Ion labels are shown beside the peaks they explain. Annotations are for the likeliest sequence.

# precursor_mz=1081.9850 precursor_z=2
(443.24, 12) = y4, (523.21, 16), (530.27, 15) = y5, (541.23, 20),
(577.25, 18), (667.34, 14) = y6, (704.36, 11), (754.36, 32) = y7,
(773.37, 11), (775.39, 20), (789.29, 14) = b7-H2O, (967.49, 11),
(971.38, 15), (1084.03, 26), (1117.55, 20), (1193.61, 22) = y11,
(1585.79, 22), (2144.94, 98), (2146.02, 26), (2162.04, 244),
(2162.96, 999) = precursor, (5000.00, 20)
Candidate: EMGSC(+57.02)EIYPQTLSHSPNGR, probable
PTMs: carbamidomethylation on C5
Calculated mass: 2161.9521 Da
Error: +1.6 ppm
Intensity explained: 66%
Bonds covered: 5 of 18
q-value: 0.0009
Observed mass: 2161.955 Da
Order taken from the database: E1-Y8, P9-L12, P16-R19

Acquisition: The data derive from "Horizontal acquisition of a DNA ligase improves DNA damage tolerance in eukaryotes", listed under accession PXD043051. Sample organism: Adineta vaga. Enzyme used for proteolysis: trypsin. Mass spectrometer: timsTOF Pro.